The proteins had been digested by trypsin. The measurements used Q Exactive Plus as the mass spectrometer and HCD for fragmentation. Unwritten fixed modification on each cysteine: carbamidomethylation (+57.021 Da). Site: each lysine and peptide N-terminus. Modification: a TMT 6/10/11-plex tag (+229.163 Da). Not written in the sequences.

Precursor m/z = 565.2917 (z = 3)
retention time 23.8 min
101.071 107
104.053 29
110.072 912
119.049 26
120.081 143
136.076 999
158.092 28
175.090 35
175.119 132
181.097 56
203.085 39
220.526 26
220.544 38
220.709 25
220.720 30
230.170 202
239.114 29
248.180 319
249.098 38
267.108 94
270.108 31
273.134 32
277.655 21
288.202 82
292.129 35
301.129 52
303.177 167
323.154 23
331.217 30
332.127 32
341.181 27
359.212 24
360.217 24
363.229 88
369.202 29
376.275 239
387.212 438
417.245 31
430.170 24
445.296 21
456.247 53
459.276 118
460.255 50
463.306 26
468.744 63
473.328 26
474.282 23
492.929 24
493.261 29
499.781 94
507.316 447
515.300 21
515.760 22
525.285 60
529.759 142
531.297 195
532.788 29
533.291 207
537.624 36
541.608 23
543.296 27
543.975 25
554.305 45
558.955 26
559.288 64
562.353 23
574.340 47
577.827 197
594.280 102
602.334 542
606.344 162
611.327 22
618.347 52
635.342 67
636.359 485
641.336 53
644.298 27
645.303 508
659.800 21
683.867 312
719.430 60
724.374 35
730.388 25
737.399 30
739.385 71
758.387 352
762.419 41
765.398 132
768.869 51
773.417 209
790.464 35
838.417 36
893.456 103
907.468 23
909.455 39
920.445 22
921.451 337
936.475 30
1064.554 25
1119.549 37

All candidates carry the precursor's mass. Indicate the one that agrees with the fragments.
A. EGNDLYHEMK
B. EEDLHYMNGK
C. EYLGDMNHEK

Option: A; peptide: EGNDLYHEMK. b and y ions matched in the spectrum: 15 for A, 3 for B and 3 for C.

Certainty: 99%
What each peak is: {"376.275": "y1", "507.316": "y2", "636.359": "y3", "773.417": "y4", "387.212": "y4^2+", "936.475": "y5", "468.744": "y5^2+", "525.285": "y6^2+", "359.212": "b1", "645.303": "b4", "758.387": "b5", "921.451": "b6", "529.759": "b7^2+", "594.280": "b8^2+", "659.800": "b9^2+", "618.347": "y3-H2O", "331.217": "a1", "730.388": "a5", "893.456": "a6", "559.288": "p-H2O^3+", "239.114": "HE-CO internal", "249.098": "HE-H2O internal", "267.108": "HE internal", "273.134": "YH-CO internal", "301.129": "YH internal", "430.170": "YHE internal", "104.053": "imm M", "110.072": "imm H", "136.076": "imm Y", "230.170": "whole tag"}